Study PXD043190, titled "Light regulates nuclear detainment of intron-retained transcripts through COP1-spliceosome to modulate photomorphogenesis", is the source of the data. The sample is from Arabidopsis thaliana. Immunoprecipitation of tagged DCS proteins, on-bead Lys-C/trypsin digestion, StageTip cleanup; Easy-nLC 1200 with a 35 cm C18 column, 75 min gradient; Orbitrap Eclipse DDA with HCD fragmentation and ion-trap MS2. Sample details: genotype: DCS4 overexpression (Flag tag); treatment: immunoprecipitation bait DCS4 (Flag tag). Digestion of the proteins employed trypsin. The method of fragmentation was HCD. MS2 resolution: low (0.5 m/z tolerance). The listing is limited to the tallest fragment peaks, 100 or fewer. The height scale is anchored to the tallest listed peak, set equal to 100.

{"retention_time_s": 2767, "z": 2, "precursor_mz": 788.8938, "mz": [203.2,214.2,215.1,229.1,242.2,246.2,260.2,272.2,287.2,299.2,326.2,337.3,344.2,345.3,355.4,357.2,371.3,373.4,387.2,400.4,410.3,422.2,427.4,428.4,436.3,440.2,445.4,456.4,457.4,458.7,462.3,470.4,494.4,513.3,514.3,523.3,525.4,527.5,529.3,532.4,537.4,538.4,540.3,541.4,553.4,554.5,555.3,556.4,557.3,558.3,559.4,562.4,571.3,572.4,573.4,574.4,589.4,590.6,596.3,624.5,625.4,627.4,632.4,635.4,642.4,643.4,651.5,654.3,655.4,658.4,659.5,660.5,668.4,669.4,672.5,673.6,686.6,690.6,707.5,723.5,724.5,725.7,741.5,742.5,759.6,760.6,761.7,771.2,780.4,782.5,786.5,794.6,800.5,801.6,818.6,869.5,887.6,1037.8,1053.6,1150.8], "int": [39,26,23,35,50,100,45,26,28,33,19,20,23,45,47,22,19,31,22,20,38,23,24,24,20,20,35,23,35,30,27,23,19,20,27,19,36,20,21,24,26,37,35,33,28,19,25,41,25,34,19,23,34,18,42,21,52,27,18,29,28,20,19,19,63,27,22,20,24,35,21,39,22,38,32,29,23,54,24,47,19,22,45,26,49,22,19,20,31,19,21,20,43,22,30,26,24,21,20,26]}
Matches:
  TTGLTDAVQTGTGQLN - secure, 99%
PTMs: none; Chemical formula: C64H109N19O27; Calculated monoisotopic mass: 1575.7740 Da; Explained intensity: 30%; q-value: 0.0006; Protein: Acetyl-coenzyme A carboxylase carboxyl transferase subunit beta, chloroplastic (accD, P56765)
Labelled peaks: b(2) = 203.2; b(3)-H2O = 242.2; y(2) = 246.2; b(3) = 260.2; b(4)-H2O = 355.4; b(4) = 373.4; b(5)-H2O = 456.4; y(5) = 532.4; b(6)-H2O = 571.3; y(6) or b(6) = 589.4; a(7) = 632.4; b(7)-H2O = 642.4; b(7)-H2O M+1 = 643.4; b(7) = 660.5; y(7) = 690.6; b(8)-H2O = 741.5; b(8)-H2O M+1 = 742.5; b(8) = 759.6; b(8) M+1 = 760.6; y(8) = 818.6; b(9)-H2O = 869.5; b(9) = 887.6